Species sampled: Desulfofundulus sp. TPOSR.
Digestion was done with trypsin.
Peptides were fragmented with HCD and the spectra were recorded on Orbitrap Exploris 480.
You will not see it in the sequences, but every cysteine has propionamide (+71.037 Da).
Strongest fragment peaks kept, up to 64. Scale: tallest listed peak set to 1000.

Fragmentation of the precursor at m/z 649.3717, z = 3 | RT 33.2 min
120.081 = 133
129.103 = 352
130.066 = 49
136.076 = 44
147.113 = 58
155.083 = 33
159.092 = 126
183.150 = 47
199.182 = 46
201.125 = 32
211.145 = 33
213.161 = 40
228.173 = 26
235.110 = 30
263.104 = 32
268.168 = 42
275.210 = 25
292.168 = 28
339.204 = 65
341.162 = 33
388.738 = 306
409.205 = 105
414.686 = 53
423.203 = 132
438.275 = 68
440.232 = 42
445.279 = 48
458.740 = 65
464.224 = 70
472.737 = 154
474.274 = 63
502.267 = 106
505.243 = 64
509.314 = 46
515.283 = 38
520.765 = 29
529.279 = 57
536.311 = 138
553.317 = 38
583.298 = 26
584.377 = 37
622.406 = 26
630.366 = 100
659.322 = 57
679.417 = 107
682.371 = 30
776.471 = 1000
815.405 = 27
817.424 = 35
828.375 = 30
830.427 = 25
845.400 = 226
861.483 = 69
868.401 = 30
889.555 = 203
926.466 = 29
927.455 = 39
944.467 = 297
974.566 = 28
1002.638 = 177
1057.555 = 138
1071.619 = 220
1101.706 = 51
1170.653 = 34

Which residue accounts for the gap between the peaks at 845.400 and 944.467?
The residue mass of valine (V) is 99.068, which matches the gap of 99.067.

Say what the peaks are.
- 147.113: y1 +K
- 275.210: y2 +K
- 438.275: y3 +Y
- 509.314: y4 +A
- 679.417: y6 +GL
- 776.471: y7 +P
- 388.738: y7^2
- 889.555: y8 +L
- 445.279: y8^2
- 1002.638: y9 +I
- 1101.706: y10 +V
- 263.104: b2 +FD
- 505.243: b4 +KN
- 659.322: b6 +PG
- 845.400: b7 +W
- 423.203: b7^2
- 944.467: b8 +V
- 472.737: b8^2
- 1057.555: b9 +I
- 529.279: b9^2
- 129.103: y1-H2O
- 828.375: b7-NH3
- 414.686: b7-NH3^2
- 464.224: b8-NH3^2
- 520.765: b9-NH3^2
- 235.110: a2
- 155.083: internal-PG
- 183.150: internal-LP-CO
- 211.145: internal-LP
- 213.161: internal-VI
- 268.168: internal-LPG
- 292.168: internal-YK
- 339.204: internal-PGLA
- 341.162: internal-PGW
- 440.232: internal-PGWV
- 502.267: internal-PGLAY
- 553.317: internal-PGWVI
- 630.366: internal-PGLAYK
- 120.081: immonium F
- 136.076: immonium Y
- 159.092: immonium W

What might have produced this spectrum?
FDKNPGWVILPGLAYKK [99%]

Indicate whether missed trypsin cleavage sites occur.
2 found, after K3 and K16.